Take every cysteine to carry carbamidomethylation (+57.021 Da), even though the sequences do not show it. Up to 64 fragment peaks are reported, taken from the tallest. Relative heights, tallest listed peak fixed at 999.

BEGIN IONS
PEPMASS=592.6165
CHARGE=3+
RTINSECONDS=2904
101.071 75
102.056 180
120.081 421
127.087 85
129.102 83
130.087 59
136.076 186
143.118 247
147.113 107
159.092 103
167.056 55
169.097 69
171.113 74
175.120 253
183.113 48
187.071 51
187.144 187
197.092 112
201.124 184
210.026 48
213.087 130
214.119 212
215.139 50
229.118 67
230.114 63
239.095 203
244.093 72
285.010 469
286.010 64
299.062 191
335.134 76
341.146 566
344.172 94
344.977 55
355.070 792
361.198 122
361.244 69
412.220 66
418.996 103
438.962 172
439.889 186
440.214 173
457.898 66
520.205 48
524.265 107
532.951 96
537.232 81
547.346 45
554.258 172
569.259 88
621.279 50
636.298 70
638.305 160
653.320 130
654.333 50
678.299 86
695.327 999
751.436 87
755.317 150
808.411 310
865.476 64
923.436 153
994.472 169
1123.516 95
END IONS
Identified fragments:
ion	m/z
Imm-Q	101.071
Imm-E	102.056
Imm-Y	136.076
Imm-W	159.092
y1	175.120
b2-NH3	197.092
b2	214.119
GNY internal	335.134
PDQ internal	341.146
y2-NH3	344.172
y2	361.198
PDQV internal	440.214
y3	524.265
b5-NH3	537.232
b5	554.258
PDQVE internal	569.259
y4-NH3	621.279
b6-NH3	636.298
y4	638.305
b6	653.320
y5-NH3	678.299
y5	695.327
y6	808.411
y7	923.436
y8	994.472
y9	1123.516
Candidate sequences:
- VNPDQVEADIGNYWR (99%)
Modified residues: none
Molecular formula: C78H114N22O26
Monoisotopic mass: 1774.8275 Da
Precursor mass error: +0.1 ppm
Explained intensity: 49%
Cleavages seen: 11 of 14
Precursor neutral mass: 1774.828 Da

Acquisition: Organism: Homo sapiens. The peptides come from proteins digested with trypsin. Method used for fragmentation: HCD.